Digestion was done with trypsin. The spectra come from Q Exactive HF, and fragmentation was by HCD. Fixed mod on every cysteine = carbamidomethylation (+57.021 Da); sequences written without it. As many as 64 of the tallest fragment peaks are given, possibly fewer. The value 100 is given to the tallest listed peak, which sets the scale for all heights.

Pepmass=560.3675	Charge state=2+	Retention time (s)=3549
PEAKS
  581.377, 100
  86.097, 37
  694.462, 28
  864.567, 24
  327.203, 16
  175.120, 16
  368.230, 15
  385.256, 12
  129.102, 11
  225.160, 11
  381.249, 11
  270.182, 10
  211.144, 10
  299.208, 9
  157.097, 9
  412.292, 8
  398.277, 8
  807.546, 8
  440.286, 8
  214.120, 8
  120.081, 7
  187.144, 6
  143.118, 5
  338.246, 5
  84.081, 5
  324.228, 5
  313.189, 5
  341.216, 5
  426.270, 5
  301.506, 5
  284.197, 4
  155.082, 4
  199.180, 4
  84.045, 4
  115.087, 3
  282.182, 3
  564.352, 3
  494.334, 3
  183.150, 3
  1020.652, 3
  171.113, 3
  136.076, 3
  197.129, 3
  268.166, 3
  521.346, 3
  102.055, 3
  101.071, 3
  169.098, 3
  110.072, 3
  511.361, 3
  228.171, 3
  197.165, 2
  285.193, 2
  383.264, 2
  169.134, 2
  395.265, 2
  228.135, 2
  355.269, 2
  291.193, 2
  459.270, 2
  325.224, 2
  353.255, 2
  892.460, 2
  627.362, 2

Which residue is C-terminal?
Residue: arginine (R).

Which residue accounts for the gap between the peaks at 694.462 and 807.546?
It works out to 113.084, which fits leucine or isoleucine (L/I) (residue mass 113.084).

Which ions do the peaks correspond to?
175.120: y1 +R
385.256: y3 +PL
581.377: y5 +PV
291.193: y5++
694.462: y6 +L
807.546: y7 +L
864.567: y8 +G
1020.652: y10 +GV
157.097: b2 +VG
313.189: b4 +VG
426.270: b5 +L
368.230: y3-NH3
564.352: y5-NH3
521.346: b6-H2O
129.102: a2
228.171: a3
285.193: a4
398.277: a5
143.118: int GL-CO
169.134: int PV-CO
171.113: int GL
183.150: int LP-CO
197.129: int PV
211.144: int LP
214.120: int GVG
270.182: int VGL
284.197: int GLL
324.228: int LLP
327.203: int GVGL
381.249: int GLLP
383.264: int VGLL
86.097: immonium L/I

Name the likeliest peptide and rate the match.
VGVGLLPVPLR
How sure: 0.99

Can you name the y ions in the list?
y1, y3, y5, y6, y7, y8 and y10.

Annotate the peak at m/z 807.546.
The peak at m/z 807.546 is the ion y7, which here means the last 7 residues (LLPVPLR), charge 1+.

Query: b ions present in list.
b2, b4 and b5.